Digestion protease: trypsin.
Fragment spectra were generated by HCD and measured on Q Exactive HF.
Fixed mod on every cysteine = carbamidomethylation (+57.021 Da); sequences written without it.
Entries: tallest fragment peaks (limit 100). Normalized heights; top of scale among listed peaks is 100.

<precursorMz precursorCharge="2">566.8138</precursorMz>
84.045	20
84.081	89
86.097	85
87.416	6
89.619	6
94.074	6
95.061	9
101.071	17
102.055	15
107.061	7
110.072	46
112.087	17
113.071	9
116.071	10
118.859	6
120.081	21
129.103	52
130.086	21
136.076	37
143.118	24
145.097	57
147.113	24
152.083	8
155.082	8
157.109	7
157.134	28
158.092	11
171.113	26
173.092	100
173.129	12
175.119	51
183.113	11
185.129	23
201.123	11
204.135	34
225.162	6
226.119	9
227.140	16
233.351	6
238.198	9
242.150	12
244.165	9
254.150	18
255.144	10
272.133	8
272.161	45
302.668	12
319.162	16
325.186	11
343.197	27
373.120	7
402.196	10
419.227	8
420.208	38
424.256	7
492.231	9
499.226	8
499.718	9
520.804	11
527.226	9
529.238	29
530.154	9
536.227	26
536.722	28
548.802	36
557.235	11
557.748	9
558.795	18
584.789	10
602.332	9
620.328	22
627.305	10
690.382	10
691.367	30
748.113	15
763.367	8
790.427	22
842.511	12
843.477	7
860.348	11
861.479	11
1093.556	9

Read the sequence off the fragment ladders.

With a charge of 2+, the precursor at m/z 566.8138 amounts to 1131.613 Da as a neutral molecule.

Start at 19.018 (water plus a proton) and follow the y series from the C-terminus:
y1 147.113: +128.095 = K
y2 204.135: +57.022 = G
y3 319.162: +115.027 = a gap consistent with D
y4 420.208: +101.046 = T
y6 620.328: +200.120 = a gap consistent with L/I + S, or T + V
y7 691.367: +71.039 = A
y8 790.427: +99.060 = V
y9 861.479: +71.052 = A
Between the last y ion and the whole peptide (MH+): 271.14 = a gap consistent with D + R

b-ion series, N-terminus onward, starting at 1.007 (a proton):
b2 173.092: +172.085 = a gap consistent with A + T
b3 272.161: +99.069 = V
b4 343.197: +71.036 = A

That gives <172.085>VAVA<200.120>T<115.027>GK; these steps do not settle the rest.

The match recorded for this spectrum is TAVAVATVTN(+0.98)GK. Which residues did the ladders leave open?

172.085: TA, 172.085 by calculation
200.120: TV, 200.116 by calculation
115.027: N(+0.98), 115.027 by calculation
Calculated mass 1131.614 Da; observed 1131.613 Da.

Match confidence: very high, 99%
Explained peaks: {"b2": 173.09, "imm K-NH3": 84.08, "a2": 145.10, "y1-H2O": 129.10, "b3": 272.16, "y4": 420.21, "y2": 204.14, "y7": 691.37, "b4": 343.20, "y1": 147.11, "y6": 620.33, "y8": 790.43, "y1-NH3": 130.09, "b3-H2O": 254.15, "y3": 319.16, "int. AVA": 242.15, "y9": 861.48, "b4-H2O": 325.19, "y4-H2O": 402.20, "a3": 244.17, "b2-H2O": 155.08, "b5-H2O": 424.26}